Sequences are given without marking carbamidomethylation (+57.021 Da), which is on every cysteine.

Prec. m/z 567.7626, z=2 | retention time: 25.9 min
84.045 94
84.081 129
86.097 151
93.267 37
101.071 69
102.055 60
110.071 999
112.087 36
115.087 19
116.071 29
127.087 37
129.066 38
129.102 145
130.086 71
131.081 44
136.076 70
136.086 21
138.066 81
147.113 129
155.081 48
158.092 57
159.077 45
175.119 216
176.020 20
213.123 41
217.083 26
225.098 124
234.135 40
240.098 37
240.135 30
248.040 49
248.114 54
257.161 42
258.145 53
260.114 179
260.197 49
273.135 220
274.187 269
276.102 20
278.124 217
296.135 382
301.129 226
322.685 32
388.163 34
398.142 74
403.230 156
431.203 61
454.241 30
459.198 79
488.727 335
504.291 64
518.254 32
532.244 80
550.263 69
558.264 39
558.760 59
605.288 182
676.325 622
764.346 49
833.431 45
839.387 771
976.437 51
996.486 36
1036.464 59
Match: ASHYASDEVR (confidence 0.99)
Modifications: none
Monoisotopic mass: 1133.5102 Da
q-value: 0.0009
Protein's organism: Mus musculus
Measured neutral mass: 1133.511 Da
Peak annotations: 175.12: y1; 274.19: y2; 403.23: y3; 518.25: y4; 605.29: y5; 676.33: y6; 839.39: y7; 488.73: y8++; 532.24: y9++; 159.08: b2; 296.14: b3; 459.20: b4; 158.09: y1-NH3; 257.16: y2-NH3; 278.12: b3-H2O; 131.08: a2; 431.20: a4; 558.76: parent-H2O++; 225.10: SH internal; 273.14: HY-CO internal; 301.13: HY internal; 388.16: SHY internal; 84.05: imm. E-H2O; 102.06: imm. E; 110.07: imm. H; 112.09: imm. R-NH3; 136.08: imm. Y

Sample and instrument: Sample source (organism): Mus musculus. Proteins were subjected to digestion with trypsin. The mass spectrometer used was Q Exactive Plus, with HCD as the fragmentation method.